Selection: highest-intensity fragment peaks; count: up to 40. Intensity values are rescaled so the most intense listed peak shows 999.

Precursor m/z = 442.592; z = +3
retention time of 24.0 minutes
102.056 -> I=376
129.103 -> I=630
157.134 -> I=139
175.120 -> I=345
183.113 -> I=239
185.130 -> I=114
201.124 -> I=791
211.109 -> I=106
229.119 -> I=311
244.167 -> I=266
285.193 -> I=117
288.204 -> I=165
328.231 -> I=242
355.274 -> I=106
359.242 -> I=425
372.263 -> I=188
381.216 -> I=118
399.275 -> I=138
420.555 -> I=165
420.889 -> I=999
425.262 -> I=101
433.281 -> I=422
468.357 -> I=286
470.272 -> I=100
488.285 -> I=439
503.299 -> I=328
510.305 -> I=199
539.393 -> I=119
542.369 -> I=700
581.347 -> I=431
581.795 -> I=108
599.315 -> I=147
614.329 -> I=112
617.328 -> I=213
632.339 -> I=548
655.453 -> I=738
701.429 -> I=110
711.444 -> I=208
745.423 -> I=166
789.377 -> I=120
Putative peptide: KGVPQALENLTR
Match confidence: 0.99
Not ruled out: none
PTMs: none | Chemical formula: C57H100N18O18 | Calculated mass: 1324.7463 Da | Backbone bonds with an ion: 6 of 11 | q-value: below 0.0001 | From protein: Flagellar motor protein MotB (C3Y92_18485, A0A4P6HPA4) | Neutral mass: 1324.754 Da | Order taken from the database: K1-V3, P4-Q5, N9-T11
Annotated peaks: {"y5": 632.339, "b6": 581.347, "immonium E": 102.056, "y1": 175.120, "y4": 503.299, "b4-NH3++": 183.113, "b5": 510.305, "y6": 745.423, "b3": 285.193, "y5-H2O": 614.329}
Probable second peptide in the scan: KLLLAGDEEALR, charge 3, m/z 443.26; its peaks: y2 288.204, b3 355.274, y3 359.242, b4 468.357, y4 488.285, b5 539.393, y5 617.328, b7 711.444, y7 789.377

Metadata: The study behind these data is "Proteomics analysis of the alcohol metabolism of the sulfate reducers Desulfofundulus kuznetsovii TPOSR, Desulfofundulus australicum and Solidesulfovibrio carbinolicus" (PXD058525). Sample details: material: cells; genotype: wild type; treatment: electron donor: methanol; dose: 20 mM; medium: sulfate basal medium with cobalt and vitamin B12; time: mid-exponential phase. The enzyme used for digestion was trypsin. MS instrument: Orbitrap Exploris 480 | fragmentation: HCD.